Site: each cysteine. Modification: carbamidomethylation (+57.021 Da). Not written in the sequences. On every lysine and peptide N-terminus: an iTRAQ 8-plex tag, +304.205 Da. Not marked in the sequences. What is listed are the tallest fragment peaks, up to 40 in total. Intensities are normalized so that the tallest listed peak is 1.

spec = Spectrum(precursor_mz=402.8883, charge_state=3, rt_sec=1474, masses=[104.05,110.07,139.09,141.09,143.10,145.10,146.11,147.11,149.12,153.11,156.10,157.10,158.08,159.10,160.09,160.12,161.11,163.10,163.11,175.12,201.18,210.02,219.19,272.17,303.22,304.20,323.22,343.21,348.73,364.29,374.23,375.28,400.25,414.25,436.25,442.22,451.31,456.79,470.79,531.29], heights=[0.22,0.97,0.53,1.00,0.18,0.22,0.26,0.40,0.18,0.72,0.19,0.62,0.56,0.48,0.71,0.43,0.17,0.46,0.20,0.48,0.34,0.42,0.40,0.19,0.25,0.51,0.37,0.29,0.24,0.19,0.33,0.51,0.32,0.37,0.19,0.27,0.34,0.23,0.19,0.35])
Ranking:
1. MSGGNLAPR - highly likely, 90%
Modified residues: only the fixed ones
Monoisotopic mass: 1205.6493 Da
Share of listed intensity explained: 9%
Measured neutral mass: 1205.643 Da
Residues the ladder does not order: S2-L6
Peak assignments: 104.05 -> imm(M), 175.12 -> y1, 272.17 -> y2, 343.21 -> y3, 436.25 -> b1

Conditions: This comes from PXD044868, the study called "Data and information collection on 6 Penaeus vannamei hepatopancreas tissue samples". In terms of species, the sample is from Penaeus vannamei. Conditions of this sample: material: hepatopancreas; treatment: white spot syndrome virus infection; time: 12 h post infection. The digesting enzyme was trypsin. Instrument used: Q Exactive HF.